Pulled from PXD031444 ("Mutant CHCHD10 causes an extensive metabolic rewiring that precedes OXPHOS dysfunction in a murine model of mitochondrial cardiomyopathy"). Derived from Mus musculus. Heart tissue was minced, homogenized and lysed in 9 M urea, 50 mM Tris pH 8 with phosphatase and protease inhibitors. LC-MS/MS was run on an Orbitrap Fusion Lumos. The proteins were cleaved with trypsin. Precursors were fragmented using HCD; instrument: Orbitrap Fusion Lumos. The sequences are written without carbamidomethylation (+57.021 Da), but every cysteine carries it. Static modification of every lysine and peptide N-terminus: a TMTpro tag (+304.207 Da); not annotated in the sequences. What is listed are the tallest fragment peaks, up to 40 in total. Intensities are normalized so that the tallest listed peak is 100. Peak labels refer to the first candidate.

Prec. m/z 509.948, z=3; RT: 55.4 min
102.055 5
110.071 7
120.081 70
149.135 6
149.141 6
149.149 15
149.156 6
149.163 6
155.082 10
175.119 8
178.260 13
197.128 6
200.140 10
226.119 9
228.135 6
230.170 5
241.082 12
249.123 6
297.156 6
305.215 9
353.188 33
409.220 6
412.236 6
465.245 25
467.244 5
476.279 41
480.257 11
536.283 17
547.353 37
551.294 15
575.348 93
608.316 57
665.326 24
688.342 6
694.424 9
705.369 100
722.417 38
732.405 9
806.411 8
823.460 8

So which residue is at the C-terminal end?
Arginine, R.

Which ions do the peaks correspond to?
120.081 -> immonium F, 155.082 -> int. PG, 175.119 -> y1+, 226.119 -> int. PGA, 249.123 -> int. FT, 297.156 -> int. PGAA, 305.215 -> whole tag, 353.188 -> y7++, 409.220 -> y3+, 476.279 -> b3+, 480.257 -> y4+, 547.353 -> a4+, 551.294 -> y5+, 575.348 -> b4+, 608.316 -> y6+, 688.342 -> y7-NH3+, 694.424 -> a5+, 705.369 -> y7+, 722.417 -> b5+, 806.411 -> y8+, 823.460 -> b6+

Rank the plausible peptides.
GGGVFTPGAAFSR
Posterior probability: 0.99
Also possible: n/a

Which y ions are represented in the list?
y1, y3, y4, y5, y6, y7 and y8.

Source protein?
Saccharopine dehydrogenase-like oxidoreductase (Sccpdh, Q8R127), residues 395 to 407.

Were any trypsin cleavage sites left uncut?
It has none.

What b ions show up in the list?
b3, b4, b5 and b6.